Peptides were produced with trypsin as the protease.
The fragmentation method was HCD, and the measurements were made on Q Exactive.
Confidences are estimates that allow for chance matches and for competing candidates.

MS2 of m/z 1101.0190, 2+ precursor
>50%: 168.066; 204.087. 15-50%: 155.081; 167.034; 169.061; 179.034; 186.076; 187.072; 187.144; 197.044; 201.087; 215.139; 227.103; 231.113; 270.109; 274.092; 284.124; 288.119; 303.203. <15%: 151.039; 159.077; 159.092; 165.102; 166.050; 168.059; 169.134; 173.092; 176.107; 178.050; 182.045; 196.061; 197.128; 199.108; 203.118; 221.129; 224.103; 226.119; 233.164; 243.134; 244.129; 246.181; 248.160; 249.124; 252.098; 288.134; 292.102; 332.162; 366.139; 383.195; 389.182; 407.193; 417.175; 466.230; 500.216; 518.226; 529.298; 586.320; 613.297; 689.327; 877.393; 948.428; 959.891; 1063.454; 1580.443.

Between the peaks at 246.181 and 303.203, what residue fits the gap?
gap=57.022; residue=glycine (G); residue mass=57.021

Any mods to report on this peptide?
Nope.

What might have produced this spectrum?
EGTFTLFDKVDAGMCGPEGVK - 99%

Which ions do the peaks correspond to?
284.124  internal GPE
303.203  y3
270.109  b3-H2O
288.119  b3
169.061  b2-H2O
187.072  b2
518.226  b5-H2O
877.393  y9
246.181  y2
586.320  y6
948.428  y10
159.077  a2
407.193  internal GTFT
689.327  y7
1063.454  y11
383.195  internal PEGV
529.298  y5
417.175  b4-H2O

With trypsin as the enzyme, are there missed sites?
n = 1; after K9.

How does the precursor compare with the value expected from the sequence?
By calculation the m/z is 1101.0163, which means an error of +2.5 ppm.

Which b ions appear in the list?
b2 and b3.